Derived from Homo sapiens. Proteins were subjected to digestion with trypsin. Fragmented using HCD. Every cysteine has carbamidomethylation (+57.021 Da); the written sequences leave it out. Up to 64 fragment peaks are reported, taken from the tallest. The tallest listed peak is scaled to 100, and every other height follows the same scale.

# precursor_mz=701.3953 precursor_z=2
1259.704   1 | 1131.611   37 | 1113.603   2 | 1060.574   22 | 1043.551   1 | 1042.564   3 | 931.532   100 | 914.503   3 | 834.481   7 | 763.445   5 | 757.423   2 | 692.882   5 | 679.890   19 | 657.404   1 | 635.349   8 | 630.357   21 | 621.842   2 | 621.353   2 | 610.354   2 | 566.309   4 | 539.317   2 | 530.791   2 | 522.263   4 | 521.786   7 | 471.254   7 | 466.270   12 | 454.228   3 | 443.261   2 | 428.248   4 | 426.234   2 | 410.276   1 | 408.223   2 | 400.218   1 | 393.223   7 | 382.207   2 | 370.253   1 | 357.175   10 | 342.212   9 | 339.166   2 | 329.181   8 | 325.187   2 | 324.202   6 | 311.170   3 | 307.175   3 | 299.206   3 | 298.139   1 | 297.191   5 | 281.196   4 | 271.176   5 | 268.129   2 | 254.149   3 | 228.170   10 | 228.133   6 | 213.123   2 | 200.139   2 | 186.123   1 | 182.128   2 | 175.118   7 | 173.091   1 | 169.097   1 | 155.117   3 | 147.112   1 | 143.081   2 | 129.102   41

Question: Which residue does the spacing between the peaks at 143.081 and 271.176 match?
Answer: Delta = 128.095; match: lysine (K) (residue mass 128.095).

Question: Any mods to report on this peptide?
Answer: Yes, as follows: carbamylation on the N-terminus.

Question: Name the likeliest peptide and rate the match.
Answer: [Carbamyl]-VKAEPAKIEAFR - confident

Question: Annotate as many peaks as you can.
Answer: y1 at 175.118; y3 at 393.223; y4 at 522.263; y5 at 635.349; y6 at 763.445; y7 at 834.481; y8 at 931.532; y8(2+) at 466.270; y9 at 1060.574; y9(2+) at 530.791; y10 at 1131.611; y10(2+) at 566.309; y11 at 1259.704; y11(2+) at 630.357; b1 at 143.081; b2 at 271.176; b3 at 342.212; b4 at 471.254; y8-NH3 at 914.503; y9-H2O at 1042.564; y9-NH3 at 1043.551; y9-H2O(2+) at 521.786; y10-H2O at 1113.603; y11-H2O(2+) at 621.353; y11-NH3(2+) at 621.842; b2-NH3 at 254.149; b3-H2O at 324.202; b3-NH3 at 325.187; b4-NH3 at 454.228; b6-H2O(2+) at 311.170; a4 at 443.261; parent-NH3(2+) at 692.882; internal-PA at 169.097; internal-KA at 200.139; internal-PAK at 297.191; internal-AEP at 298.139; internal-KAE at 329.181; internal-PAKI at 410.276; internal-KAEP at 426.234; internal-PAKIE at 539.317; internal-PAKIEA at 610.354

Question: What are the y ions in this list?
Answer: y1, y3, y4, y5, y6, y7, y8, y9, y10 and y11.

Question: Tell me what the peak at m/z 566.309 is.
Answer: m/z 566.309 is identified as y10(2+), representing the last 10 residues (AEPAKIEAFR), charge 2+.

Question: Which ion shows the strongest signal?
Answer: Peak m/z 931.532 -> y8: the last 8 residues (PAKIEAFR), charge 1+.

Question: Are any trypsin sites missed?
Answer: 2; cleavage was missed after K2 and K7.